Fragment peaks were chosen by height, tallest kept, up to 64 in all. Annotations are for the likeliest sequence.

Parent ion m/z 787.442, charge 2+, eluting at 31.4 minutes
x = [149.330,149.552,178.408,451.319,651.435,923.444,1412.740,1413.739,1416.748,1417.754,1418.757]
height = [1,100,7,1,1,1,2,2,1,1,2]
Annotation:
451.319 y1 +K(tmtpro)
651.435 y3 +SL
923.444 b6
Match: (tmtpro)-SGDEMVSLK(tmtpro) - more likely than not, 70%; alternatively none of these - less likely, 30%
Observed mass: 1572.869 Da

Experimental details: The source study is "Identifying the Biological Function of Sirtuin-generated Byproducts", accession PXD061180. Origin (species): Homo sapiens. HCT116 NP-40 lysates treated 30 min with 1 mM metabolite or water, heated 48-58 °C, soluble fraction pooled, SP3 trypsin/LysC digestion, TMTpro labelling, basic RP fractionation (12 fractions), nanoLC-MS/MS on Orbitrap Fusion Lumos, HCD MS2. Experimental condition: strain: HCT116; material: cell lysate; extract: soluble fraction after 48-58 °C heat gradient; multiplexed treatments: water control, O-acetyl-ADP-ribose, ADP-ribose, nicotinamide, NAD, AMP (1 mM each). Cleavage enzyme: trypsin. Measured on Orbitrap Fusion Lumos (HCD).